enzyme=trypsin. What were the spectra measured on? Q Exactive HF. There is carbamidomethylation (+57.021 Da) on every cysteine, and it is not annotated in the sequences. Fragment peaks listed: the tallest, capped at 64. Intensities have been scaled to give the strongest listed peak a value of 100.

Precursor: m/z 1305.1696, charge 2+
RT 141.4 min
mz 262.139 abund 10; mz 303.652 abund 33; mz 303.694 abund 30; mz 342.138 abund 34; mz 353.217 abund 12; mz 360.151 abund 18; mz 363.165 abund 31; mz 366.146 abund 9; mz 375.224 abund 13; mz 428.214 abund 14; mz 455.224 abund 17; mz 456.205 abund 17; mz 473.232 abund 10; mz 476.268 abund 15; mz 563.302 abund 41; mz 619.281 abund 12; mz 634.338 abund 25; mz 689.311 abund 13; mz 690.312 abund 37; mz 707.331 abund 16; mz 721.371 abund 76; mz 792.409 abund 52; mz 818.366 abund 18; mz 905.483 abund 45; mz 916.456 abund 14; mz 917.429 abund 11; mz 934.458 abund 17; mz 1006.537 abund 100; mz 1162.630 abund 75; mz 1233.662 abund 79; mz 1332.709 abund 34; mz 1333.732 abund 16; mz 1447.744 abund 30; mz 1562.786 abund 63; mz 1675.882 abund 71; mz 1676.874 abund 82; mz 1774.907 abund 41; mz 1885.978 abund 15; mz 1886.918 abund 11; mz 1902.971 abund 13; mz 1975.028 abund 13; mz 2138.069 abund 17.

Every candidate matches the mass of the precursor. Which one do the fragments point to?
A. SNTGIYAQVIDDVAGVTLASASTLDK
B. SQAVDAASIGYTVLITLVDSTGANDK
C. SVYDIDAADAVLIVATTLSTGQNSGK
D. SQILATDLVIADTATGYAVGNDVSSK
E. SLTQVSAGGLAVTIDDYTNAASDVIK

Candidate A.

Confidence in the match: 99%
Peak assignments: 262.14 (y2) | 375.22 (y3) | 476.27 (y4) | 563.30 (y5) | 634.34 (y6) | 721.37 (y7) | 792.41 (y8) | 905.48 (y9) | 1006.54 (y10) | 1162.63 (y12) | 1233.66 (y13) | 1447.74 (y15) | 1562.79 (y16) | 1675.88 (y17) | 1902.97 (y19) | 360.15 (b4) | 473.23 (b5) | 707.33 (b7) | 934.46 (b9) | 1885.98 (y19-NH3) | 342.14 (b4-H2O) | 455.22 (b5-H2O) | 456.21 (b5-NH3) | 690.31 (b7-NH3) | 818.37 (b8-NH3) | 916.46 (b9-H2O) | 917.43 (b9-NH3) | 363.17 (internal YAQ) | 1676.87 (y17 isotope)